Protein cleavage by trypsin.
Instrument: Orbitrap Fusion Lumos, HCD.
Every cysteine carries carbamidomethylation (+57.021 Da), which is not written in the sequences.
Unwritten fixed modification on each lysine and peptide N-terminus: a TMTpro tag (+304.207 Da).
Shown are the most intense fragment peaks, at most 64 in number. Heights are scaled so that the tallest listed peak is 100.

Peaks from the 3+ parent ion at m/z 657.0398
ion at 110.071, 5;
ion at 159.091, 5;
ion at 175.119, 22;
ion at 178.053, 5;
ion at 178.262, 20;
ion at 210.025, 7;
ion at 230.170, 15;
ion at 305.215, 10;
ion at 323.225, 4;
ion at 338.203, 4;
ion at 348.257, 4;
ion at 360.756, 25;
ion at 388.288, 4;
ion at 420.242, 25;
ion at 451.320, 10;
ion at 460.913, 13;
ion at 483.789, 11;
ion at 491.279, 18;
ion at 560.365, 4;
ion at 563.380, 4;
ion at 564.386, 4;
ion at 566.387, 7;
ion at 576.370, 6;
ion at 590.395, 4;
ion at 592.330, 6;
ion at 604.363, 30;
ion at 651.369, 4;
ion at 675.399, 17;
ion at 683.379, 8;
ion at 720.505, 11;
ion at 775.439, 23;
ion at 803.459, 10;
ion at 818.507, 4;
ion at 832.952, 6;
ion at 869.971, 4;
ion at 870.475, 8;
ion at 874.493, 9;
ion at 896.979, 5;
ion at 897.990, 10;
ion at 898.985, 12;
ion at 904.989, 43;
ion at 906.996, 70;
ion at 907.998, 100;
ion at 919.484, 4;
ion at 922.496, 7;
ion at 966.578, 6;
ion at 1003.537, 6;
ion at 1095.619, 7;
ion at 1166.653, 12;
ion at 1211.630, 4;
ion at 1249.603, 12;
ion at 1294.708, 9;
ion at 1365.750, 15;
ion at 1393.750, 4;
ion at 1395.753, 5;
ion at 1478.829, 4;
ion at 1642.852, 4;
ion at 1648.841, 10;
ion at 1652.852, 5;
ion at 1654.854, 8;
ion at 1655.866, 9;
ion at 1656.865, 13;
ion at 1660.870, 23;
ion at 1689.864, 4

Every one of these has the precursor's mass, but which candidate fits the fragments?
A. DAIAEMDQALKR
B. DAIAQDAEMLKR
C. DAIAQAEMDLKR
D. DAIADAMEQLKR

Answer: C
Matching b and y ions: 14 for A, 16 for B, 20 for C and 14 for D.

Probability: 99%
Fragment ions:
m/z 604.363: b3
m/z 360.756: y3++
m/z 420.242: b1
m/z 775.439: y11++
m/z 175.119: y1
m/z 491.279: b2
m/z 675.399: b4
m/z 1365.750: y9
m/z 1249.603: b9
m/z 1166.653: y7
m/z 720.505: y3
m/z 483.789: y5++
m/z 803.459: b5
m/z 305.215: tag ion
m/z 874.493: b6
m/z 1294.708: y8
m/z 683.379: y9++
m/z 1095.619: y6
m/z 1003.537: b7
m/z 576.370: a3
m/z 966.578: y5
m/z 590.395: y2-NH3
m/z 1478.829: y10
m/z 818.507: y4-NH3
m/z 651.369: prec-NH3+++